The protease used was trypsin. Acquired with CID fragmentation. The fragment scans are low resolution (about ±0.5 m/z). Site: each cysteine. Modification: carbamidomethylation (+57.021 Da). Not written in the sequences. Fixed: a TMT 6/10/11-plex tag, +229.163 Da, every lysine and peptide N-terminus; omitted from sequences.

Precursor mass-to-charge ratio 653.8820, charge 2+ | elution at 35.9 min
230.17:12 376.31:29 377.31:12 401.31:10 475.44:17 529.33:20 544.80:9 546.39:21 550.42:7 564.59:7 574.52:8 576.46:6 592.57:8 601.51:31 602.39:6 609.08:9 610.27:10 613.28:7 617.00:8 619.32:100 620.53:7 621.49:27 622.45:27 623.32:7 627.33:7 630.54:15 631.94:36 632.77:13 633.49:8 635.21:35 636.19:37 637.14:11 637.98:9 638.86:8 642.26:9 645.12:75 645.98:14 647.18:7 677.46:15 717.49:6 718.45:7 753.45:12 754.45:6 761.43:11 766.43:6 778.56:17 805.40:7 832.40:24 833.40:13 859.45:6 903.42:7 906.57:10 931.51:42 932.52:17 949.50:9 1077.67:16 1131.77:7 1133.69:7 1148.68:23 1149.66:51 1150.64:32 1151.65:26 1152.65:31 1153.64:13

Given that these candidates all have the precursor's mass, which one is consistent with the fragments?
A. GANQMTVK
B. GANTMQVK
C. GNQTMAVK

The answer is C. The b and y ions that match come to 6 for A, 5 for B and 12 for C.

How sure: 99%
Fragment annotation:
| m/z | ion |
|---|---|
| 376.31 | y1 |
| 401.31 | b2 |
| 475.44 | y2 |
| 529.33 | b3 |
| 546.39 | y3 |
| 613.28 | b4-17 |
| 645.12 | precursor-18^2 |
| 677.46 | y4 |
| 761.43 | b5 |
| 778.56 | y5 |
| 832.40 | b6 |
| 833.40 | b6 isotope |
| 906.57 | y6 |
| 931.51 | b7 |
| 932.52 | b7 isotope |